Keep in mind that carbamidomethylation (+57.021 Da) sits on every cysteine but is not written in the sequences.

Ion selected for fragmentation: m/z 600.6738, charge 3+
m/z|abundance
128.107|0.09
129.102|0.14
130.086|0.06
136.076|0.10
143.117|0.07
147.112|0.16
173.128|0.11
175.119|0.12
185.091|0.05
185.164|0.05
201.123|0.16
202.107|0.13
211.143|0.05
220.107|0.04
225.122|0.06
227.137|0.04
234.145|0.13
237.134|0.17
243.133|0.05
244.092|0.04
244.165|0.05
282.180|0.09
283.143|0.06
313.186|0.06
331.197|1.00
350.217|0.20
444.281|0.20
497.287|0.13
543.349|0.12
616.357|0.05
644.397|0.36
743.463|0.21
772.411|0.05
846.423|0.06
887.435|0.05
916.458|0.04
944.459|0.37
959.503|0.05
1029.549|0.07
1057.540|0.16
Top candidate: VHIFFQDGLVTVIPSK (very strong)
Modified residues: none
Calculated mass: 1798.9982 Da
Precursor error: +0.8 ppm
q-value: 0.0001
Organism: Mus musculus
Precursor neutral mass: 1799.000 Da
Annotation: 331.197: y_3+, 944.459: b_8+, 644.397: y_6+, 743.463: y_7+, 350.217: b_3+, 444.281: y_4+, 237.134: b_2+, 1057.540: b_9+, 201.123: int. VT, 147.112: y_1+, 129.102: y_1-H2O+, 497.287: b_4+, 234.145: y_2+, 543.349: y_5+, 173.128: int. VT-CO, 1029.549: a_9+, 130.086: y_1-NH3+, 313.186: y_3-H2O+, 772.411: b_6+, 887.435: b_7+, 185.091: int. PS, 211.143: int. IP, 244.092: int. QD

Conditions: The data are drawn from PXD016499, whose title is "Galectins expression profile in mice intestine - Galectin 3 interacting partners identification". The sample derives from Mus musculus. Sample conditions: strain: C57BL/6; material: jejunum enterocytes. The protease used was trypsin. Fragmentation technique: HCD.